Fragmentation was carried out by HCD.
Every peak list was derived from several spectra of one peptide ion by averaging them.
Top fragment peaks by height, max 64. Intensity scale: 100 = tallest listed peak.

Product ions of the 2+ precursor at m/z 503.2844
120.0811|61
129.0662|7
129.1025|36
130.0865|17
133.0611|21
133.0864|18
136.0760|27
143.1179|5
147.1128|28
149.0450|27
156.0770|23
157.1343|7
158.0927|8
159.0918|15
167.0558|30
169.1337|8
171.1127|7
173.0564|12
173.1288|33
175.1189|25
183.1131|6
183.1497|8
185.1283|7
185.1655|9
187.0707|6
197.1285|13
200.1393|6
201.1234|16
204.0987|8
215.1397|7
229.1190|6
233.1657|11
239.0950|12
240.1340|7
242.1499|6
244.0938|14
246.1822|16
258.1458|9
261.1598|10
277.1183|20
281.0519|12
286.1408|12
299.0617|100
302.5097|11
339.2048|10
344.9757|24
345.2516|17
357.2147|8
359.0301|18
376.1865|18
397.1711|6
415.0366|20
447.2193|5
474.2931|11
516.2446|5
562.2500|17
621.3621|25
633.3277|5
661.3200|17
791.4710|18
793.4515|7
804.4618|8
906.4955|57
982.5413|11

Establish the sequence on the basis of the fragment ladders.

From precursor m/z 503.2844 and charge 2+, the neutral mass comes to 1004.554 Da.

With water plus a proton (19.018) as the starting point, the y ladder from the C-terminus reads:
y1 147.1128: +128.0950 = K
y2 246.1822: +99.0694 = V
y3 345.2516: +99.0694 = V
y4 474.2931: +129.0415 = E
y5 621.3621: +147.0690 = F
y7 791.4710: +170.1089 = a mass that would fit A + V, or G + L/I
y8 906.4955: +115.0245 = perhaps D
What is left from the last y ion to MH+: 99.07 = V

These singly charged ions give only part of the sequence: V[gap 115.0245][gap 170.1089]FEVVK.

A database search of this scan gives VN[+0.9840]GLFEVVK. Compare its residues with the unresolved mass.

115.0245: N[+0.9840], 115.027 by calculation
170.1089: GL, 170.106 by calculation
The whole peptide comes to 1004.554 Da, against 1004.554 measured.

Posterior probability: 0.99
Peaks accounted for: 120.0811 -> Imm-F | 129.1025 -> y1-H2O | 130.0865 -> y1-NH3 | 147.1128 -> y1 | 246.1822 -> y2 | 286.1408 -> int. N[+0.9840]GL | 345.2516 -> y3 | 376.1865 -> int. FEV | 447.2193 -> int. GLFE | 474.2931 -> y4 | 621.3621 -> y5 | 633.3277 -> a6 | 661.3200 -> b6 | 791.4710 -> y7 | 906.4955 -> y8